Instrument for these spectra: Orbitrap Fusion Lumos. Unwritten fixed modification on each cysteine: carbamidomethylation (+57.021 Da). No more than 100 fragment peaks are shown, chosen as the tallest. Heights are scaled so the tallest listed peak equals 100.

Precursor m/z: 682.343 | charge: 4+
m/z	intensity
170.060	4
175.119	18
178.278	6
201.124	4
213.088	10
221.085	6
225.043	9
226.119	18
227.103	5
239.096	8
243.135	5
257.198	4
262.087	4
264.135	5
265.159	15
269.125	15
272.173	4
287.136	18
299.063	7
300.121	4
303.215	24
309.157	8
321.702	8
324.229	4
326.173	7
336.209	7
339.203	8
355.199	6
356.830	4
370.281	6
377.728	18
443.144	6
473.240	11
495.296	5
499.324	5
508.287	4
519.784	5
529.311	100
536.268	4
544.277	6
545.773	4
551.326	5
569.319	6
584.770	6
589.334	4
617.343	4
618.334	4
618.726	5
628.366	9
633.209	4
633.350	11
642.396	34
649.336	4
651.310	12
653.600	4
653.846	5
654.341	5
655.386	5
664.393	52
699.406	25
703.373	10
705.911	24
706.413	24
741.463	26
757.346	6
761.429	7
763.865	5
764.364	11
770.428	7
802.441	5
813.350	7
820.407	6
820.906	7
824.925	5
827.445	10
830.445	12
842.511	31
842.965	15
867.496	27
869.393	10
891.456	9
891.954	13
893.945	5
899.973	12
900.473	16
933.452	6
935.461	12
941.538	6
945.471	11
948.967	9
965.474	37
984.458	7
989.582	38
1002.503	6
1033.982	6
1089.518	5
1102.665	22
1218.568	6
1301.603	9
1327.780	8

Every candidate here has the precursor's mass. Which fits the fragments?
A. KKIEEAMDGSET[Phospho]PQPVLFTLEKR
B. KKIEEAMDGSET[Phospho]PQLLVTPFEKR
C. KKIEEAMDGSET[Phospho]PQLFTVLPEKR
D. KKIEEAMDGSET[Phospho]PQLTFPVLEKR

The answer is C. The b and y ions that match come to 19 for A, 21 for B, 27 for C and 22 for D.

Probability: 98%
What each peak is: 175.12 = y1; 201.12 = internal TV; 226.12 = internal PQ; 227.10 = internal PE; 243.14 = internal IE; 257.20 = b2; 265.16 = y4^2+; 303.22 = y2; 321.70 = y5^2+; 339.20 = internal PQL; 355.20 = internal PEK; 370.28 = b3; 473.24 = b8^2+; 495.30 = y8^2+; 499.32 = b4; 529.31 = y4; 536.27 = b10-18^2+; 628.37 = b5; 642.40 = y5; 651.31 = b12-98^2+; 655.39 = y11-18^2+; 664.39 = y11^2+; 699.41 = b6; 705.91 = y12-98^2+; 706.41 = y12-98^2+ isotope; 741.46 = y6; 763.87 = b14-98^2+; 770.43 = y13-98^2+; 802.44 = a7; 820.41 = b15-98^2+; 820.91 = b15-98^2+ isotope; 830.45 = b7; 842.51 = y7; 869.39 = b15^2+; 891.46 = y15^2+; 891.95 = y15^2+ isotope; 893.95 = b16-98^2+; 899.97 = y16-98^2+; 900.47 = y16-98^2+ isotope; 945.47 = b8; 948.97 = y16^2+; 989.58 = y8; 1002.50 = b9; 1033.98 = b18-18^2+; 1089.52 = b10; 1102.67 = y9; 1218.57 = b11; 1301.60 = b12-98; 1327.78 = y11